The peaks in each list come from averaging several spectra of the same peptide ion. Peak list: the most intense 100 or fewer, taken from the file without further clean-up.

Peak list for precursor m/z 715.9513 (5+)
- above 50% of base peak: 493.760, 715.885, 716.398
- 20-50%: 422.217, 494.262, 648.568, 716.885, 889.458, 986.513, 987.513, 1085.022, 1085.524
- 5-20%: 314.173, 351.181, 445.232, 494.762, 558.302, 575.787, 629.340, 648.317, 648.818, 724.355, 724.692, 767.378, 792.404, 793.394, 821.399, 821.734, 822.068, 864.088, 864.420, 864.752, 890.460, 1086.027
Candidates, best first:
1) VNHAPANAQEHEVARPSPQHQYQPPYASAQPR, probability 90%
PTMs: none | Elemental formula: C155H231N51O48 | Theoretical neutral mass: 3574.7203 Da | Share of listed intensity explained: 57%
Marked peaks:
mz,ion
351.181,b3
422.217,b4
445.232,y8²⁺
493.760,y9²⁺
494.262,y9²⁺+i
494.762,y9²⁺+2i
558.302,y5
629.340,y6
724.355,b20³⁺
724.692,b20³⁺+i
792.404,y7
793.394,y7+i
821.399,b22³⁺
821.734,b22³⁺+i
822.068,b22³⁺+2i
864.088,b23³⁺
864.420,b23³⁺+i
864.752,b23³⁺+2i
889.458,y8
890.460,y8+i
986.513,y9
987.513,y9+i

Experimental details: Species of origin: Escherichia coli. Fragmented by HCD.